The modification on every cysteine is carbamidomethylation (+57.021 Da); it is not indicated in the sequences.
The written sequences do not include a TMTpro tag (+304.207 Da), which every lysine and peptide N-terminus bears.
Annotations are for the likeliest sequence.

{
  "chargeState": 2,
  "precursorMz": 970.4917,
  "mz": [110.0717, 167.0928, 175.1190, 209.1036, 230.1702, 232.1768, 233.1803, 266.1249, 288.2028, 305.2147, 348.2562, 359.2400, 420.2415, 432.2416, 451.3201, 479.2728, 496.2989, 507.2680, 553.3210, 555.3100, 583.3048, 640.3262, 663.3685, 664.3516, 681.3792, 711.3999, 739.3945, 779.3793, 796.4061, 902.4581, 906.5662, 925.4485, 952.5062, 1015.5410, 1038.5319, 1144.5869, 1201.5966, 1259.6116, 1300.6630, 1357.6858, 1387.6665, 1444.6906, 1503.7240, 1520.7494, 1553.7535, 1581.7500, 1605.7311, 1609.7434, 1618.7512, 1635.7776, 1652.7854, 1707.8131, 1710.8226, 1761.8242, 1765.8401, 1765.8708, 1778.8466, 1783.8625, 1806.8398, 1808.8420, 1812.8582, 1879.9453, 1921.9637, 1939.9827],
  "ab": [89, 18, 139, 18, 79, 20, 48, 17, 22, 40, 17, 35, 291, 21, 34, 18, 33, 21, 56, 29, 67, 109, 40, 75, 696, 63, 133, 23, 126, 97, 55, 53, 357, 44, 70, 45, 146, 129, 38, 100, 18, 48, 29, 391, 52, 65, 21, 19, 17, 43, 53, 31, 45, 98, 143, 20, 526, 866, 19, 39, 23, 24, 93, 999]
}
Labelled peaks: y1 +R (175.12); y2 +L (288.20); y3 +A (359.24); y4 +H (496.30); y5 +G (553.32); y6 +Q (681.38); y7 +D (796.41); y8 +E (925.45); y9 +L (1038.53); y10 +Y (1201.60); y11 +V (1300.66); y12 +G (1357.69); y13 +Y (1520.75); b1 +D (420.24); b2 +Y (583.30); b3 +G (640.33); b4 +V (739.39); b5 +Y (902.46); b6 +L (1015.54); b7 +E (1144.59); b8 +D (1259.61); b9 +Q (1387.67); b10 +G (1444.69); b11 +H (1581.75); b12 +A (1652.79); b13 +L (1765.87); y4-17 (479.27); y6-17 (664.35); y7-17 (779.38); y13-17 (1503.72); a2 (555.31); a4 (711.40); a11 (1553.75); precursor (1939.98); int. HA (209.10); int. GHA (266.12); immonium H (110.07); whole tag (305.21)
Ranking:
1. DYGVYLEDQGHALR, 0.99
PTMs: only the fixed ones | Precursor mass error: -3.7 ppm | Explained intensity: 62% | Cleavages seen: 13 of 13 | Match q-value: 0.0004 | Protein match: thioredoxin-dependent peroxiredoxin (PRDX4, A0A9F2WFL4) | Location: 204-217 | Observed mass: 1938.969 Da | Order taken from the database: none

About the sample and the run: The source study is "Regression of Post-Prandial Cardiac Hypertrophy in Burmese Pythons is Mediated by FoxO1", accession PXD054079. organism=Python bivittatus. Recorded for this sample: material: heart ventricle tissue; mixed: pooled feeding timepoints (TMT multiplex). Digestion protease: trypsin. The experiment used Q Exactive HF-X as its mass spectrometer. Note that fragments of known charge are reported as if singly charged.